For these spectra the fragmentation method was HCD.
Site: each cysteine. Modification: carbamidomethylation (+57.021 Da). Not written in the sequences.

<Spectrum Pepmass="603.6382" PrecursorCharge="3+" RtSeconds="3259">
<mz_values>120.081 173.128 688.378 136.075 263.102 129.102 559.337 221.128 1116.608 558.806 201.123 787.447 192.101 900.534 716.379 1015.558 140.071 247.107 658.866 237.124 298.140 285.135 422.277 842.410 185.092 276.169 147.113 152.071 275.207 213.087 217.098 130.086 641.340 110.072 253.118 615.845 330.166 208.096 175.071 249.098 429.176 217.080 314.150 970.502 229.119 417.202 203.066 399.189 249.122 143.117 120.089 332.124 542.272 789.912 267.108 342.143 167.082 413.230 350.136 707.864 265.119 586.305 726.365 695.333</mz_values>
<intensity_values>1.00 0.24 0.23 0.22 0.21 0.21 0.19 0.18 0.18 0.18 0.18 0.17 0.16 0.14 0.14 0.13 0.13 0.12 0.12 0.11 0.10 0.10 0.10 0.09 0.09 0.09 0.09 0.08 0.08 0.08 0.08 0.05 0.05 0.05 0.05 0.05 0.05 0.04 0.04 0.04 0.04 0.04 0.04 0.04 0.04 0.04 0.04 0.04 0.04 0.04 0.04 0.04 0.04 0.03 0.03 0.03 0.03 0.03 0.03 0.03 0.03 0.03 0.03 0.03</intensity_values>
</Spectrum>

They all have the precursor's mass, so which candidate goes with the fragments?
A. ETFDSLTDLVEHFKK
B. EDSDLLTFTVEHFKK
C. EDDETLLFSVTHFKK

Result: A, ETFDSLTDLVEHFKK. b and y ions matched: 13 for A, 6 for B and 4 for C.

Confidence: secure, 99%
Explained peaks: H immonium 110.072; F immonium 120.081; y1-18 129.102; y1-17 130.086; y1 147.113; SL-28 internal 173.128; DS-28 internal 175.071; SL internal 201.123; DS internal 203.066; b2-18 213.087; TF-28 internal 221.128; DL internal 229.119; EH-18 internal 249.098; TF internal 249.122; FD internal 263.102; EH internal 267.108; y2 275.207; FK internal 276.169; HF internal 285.135; LTD internal 330.166; FDS-18 internal 332.124; FDS internal 350.136; HFK internal 413.230; y3 422.277; EHFK internal 542.272; y9^2+ 558.806; y4 559.337; y11^2+ 658.866; y5 688.378; y12-17^2+ 707.864; y12^2+ 716.379; y6 787.447; y13^2+ 789.912; y7 900.534; y8 1015.558; y9 1116.608